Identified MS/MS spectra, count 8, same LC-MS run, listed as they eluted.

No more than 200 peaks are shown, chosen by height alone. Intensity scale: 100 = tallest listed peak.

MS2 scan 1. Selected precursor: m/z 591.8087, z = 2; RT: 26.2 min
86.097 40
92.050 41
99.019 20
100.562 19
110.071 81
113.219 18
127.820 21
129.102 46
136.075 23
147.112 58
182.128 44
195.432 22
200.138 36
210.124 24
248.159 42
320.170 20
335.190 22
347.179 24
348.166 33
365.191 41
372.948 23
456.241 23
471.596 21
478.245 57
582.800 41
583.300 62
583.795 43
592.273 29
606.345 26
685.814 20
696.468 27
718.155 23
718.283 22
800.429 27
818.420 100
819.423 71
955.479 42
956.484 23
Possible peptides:
- QVHPDTGISTK, probability 99%
PTMs: none
Molecular formula: C50H83N15O18
Calculated mass: 1181.6041 Da
Peak assignments:
  147.112 y1
  248.159 y2
  335.190 y3
  606.345 y6
  818.420 y8
  955.479 y9
  478.245 y9++
  365.191 b3
  129.102 y1-H2O
  210.124 b2-H2O
  347.179 b3-H2O
  348.166 b3-NH3
  200.138 a2
  582.800 prec-H2O++
  86.097 imm(L/I)
  110.071 imm(H)
  819.423 y8 isotope
  956.484 y9 isotope

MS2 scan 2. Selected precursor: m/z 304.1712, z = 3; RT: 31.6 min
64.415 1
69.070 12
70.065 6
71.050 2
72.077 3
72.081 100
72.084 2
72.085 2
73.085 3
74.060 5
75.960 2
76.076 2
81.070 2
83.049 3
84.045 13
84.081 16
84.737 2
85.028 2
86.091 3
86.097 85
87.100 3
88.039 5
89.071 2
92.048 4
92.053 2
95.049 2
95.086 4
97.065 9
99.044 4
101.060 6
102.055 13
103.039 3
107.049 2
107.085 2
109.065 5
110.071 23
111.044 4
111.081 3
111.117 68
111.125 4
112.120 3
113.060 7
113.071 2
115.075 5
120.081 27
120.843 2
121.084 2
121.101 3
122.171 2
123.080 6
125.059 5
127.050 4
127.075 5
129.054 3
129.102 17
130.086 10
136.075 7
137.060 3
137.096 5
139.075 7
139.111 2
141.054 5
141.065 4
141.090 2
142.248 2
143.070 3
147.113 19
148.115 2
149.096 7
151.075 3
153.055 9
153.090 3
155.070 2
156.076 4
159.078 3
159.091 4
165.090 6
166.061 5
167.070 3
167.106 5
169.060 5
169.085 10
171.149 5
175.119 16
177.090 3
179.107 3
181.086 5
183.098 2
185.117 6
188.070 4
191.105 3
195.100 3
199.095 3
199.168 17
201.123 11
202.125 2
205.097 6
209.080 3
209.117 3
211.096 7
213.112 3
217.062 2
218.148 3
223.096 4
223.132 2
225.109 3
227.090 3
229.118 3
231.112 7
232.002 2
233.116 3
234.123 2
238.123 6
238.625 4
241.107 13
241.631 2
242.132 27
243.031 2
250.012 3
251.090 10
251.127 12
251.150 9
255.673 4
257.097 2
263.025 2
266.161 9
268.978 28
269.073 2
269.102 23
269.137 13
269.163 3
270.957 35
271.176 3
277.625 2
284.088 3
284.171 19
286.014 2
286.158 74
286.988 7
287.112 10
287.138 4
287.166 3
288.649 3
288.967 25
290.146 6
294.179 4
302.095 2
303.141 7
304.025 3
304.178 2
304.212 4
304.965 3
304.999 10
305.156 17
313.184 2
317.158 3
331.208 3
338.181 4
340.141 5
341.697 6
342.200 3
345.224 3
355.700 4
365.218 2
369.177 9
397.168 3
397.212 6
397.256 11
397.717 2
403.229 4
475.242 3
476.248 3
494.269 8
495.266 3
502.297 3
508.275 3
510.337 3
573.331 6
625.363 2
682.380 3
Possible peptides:
- VEGDIIHK, probability 98%
PTMs: none
Molecular formula: C40H67N11O13
Calculated mass: 909.4920 Da
Peak assignments:
  147.113 y1
  74.060 y1++
  284.171 y2
  397.256 y3
  510.337 y4
  255.673 y4++
  625.363 y5
  313.184 y5++
  341.697 y6++
  229.118 b2
  129.102 y1-H2O
  130.086 y1-NH3
  266.161 y2-H2O
  397.212 y7-H2O++
  201.123 a2
  342.200 DII internal
  72.081 imm(V)
  84.045 imm(E-H2O)
  84.081 imm(K-NH3)
  86.097 imm(L/I)
  88.039 imm(D)
  102.055 imm(E)
  110.071 imm(H)
  73.085 imm(V) isotope
  87.100 imm(L/I) isotope
  148.115 y1 isotope
  202.125 a2 isotope
  397.717 y7-H2O++ isotope

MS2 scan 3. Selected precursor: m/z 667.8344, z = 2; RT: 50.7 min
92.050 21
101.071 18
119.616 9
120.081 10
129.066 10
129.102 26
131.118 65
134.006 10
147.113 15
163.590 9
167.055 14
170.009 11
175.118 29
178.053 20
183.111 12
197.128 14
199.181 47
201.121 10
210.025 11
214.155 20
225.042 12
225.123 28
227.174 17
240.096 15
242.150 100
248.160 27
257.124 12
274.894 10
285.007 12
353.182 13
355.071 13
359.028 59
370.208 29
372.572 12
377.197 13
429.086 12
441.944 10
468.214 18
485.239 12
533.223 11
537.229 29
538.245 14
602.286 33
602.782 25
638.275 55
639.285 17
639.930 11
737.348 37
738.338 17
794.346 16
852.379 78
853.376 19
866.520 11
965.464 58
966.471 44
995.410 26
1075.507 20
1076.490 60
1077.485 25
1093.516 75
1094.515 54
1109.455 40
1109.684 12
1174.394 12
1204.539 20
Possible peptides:
- IQQLDVTC(cam)ETK, probability 99%
PTMs: carbamidomethylation on C8
Molecular formula: C55H95N15O21S
Calculated mass: 1333.6548 Da
Peak assignments:
  147.113 y1
  248.160 y2
  377.197 y3
  537.229 y4
  638.275 y5
  737.348 y6
  852.379 y7
  965.464 y8
  1093.516 y9
  242.150 b2
  370.208 b3
  129.102 y1-H2O
  1075.507 y9-H2O
  1076.490 y9-NH3
  1204.539 y10-NH3
  602.286 y10-H2O++
  225.123 b2-NH3
  353.182 b3-NH3
  214.155 a2
  183.111 VT-H2O internal
  201.121 VT internal
  257.124 QQ internal
  101.071 imm(Q)
  602.782 y10-H2O++ isotope
  853.376 y7 isotope
  966.471 y8 isotope
  1077.485 y9-NH3 isotope
  1094.515 y9 isotope

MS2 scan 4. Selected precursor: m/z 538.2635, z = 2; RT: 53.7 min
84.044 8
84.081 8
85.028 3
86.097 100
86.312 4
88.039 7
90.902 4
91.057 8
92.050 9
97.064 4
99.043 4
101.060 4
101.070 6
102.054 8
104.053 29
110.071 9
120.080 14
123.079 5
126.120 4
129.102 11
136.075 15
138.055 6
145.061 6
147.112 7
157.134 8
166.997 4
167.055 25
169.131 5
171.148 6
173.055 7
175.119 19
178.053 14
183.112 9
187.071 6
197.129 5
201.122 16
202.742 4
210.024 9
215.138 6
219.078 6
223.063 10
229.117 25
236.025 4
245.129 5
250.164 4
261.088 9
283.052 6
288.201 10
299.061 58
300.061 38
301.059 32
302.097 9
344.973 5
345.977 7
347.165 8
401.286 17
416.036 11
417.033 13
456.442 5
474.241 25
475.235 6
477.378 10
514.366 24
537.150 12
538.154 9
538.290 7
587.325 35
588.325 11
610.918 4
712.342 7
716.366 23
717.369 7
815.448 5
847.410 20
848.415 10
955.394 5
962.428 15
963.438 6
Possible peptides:
- LDMEINQGR, probability 99%
PTMs: none
Molecular formula: C43H74N14O16S
Calculated mass: 1074.5128 Da
Peak assignments:
  175.119 y1
  474.241 y4
  587.325 y5
  716.366 y6
  847.410 y7
  962.428 y8
  229.117 b2
  201.122 a2
  84.044 imm(E-H2O)
  86.097 imm(L/I)
  88.039 imm(D)
  101.070 imm(Q)
  102.054 imm(E)
  104.053 imm(M)
  588.325 y5 isotope
  717.369 y6 isotope
  848.415 y7 isotope
  963.438 y8 isotope

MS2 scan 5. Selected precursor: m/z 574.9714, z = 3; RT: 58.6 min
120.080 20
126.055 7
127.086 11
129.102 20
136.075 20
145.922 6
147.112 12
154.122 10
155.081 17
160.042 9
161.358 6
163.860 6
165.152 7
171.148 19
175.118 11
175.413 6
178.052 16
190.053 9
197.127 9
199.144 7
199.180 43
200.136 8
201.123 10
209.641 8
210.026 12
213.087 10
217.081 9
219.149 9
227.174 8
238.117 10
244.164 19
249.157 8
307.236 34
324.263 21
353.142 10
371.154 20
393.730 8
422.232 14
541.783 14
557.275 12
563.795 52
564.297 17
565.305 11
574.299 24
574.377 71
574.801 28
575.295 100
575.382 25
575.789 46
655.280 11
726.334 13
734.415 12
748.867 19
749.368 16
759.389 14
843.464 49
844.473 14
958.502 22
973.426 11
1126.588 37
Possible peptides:
- LLGPTDPADGPEGSIRK, probability 90%
PTMs: none
Molecular formula: C74H123N21O26
Calculated mass: 1721.8948 Da
Peak assignments:
  147.112 y1
  393.730 y7++
  843.464 y8
  422.232 y8++
  958.502 y9
  1126.588 y11
  563.795 y11++
  748.867 y15++
  227.174 b2
  129.102 y1-H2O
  200.136 y3-NH3++
  199.180 a2
  371.154 GPTD internal
  564.297 y11++ isotope
  749.368 y15++ isotope
  844.473 y8 isotope

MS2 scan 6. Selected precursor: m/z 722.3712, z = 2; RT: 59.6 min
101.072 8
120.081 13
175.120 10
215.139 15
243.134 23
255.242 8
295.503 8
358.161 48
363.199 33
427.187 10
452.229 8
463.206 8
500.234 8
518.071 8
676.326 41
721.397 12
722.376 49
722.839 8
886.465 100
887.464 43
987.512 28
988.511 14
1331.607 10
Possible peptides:
- IEDVTPIPTDSTR, probability 99%
PTMs: none
Molecular formula: C61H102N16O24
Calculated mass: 1442.7253 Da
Peak assignments:
  175.120 y1
  363.199 y3
  676.326 y6
  886.465 y8
  987.512 y9
  243.134 b2
  358.161 b3
  215.139 a2
  722.376 prec++
  887.464 y8 isotope
  988.511 y9 isotope

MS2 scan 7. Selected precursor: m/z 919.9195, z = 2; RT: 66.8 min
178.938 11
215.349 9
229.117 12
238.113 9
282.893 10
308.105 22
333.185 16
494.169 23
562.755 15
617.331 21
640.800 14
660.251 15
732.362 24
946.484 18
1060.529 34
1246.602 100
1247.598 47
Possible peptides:
- FC(cam)EGVGENTIDVANASR, probability 99%
PTMs: carbamidomethylation on C2
Molecular formula: C75H119N23O29S
Calculated mass: 1837.8265 Da
Peak assignments:
  333.185 y3
  617.331 y6
  732.362 y7
  946.484 y9
  1060.529 y10
  1246.602 y12
  308.105 b2
  494.169 b4
  229.117 ID internal
  1247.598 y12 isotope

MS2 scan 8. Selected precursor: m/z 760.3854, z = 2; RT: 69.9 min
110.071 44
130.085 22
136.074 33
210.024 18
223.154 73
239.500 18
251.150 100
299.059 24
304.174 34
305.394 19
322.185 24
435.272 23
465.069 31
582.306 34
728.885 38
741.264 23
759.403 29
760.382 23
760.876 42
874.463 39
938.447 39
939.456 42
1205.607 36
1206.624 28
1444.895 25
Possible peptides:
- HLALM(ox)PYVGDM(ox)LK, probability 90%
PTMs: oxidation on M5 and oxidation on M11
Molecular formula: C68H110N16O19S2
Calculated mass: 1518.7575 Da
Peak assignments:
  251.150 b2
  322.185 b3
  435.272 b4
  582.306 b5
  130.085 y1-NH3
  874.463 y8-CH4SO
  304.174 b3-H2O
  223.154 a2
  760.382 prec++
  110.071 imm(H)
  136.074 imm(Y)

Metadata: Sample details: organism: bacterioplankton community (unclassified bacteria); material: seawater, 0.2-3 µm filter fraction (free-living bacteria); setting: coastal North Sea, 1 m depth, spring phytoplankton bloom; time: sampling day 7; time of day: 9 pm (late); fraction: gel slice 20. The peptides result from digestion with trypsin. Acquisition: HCD on Q Exactive.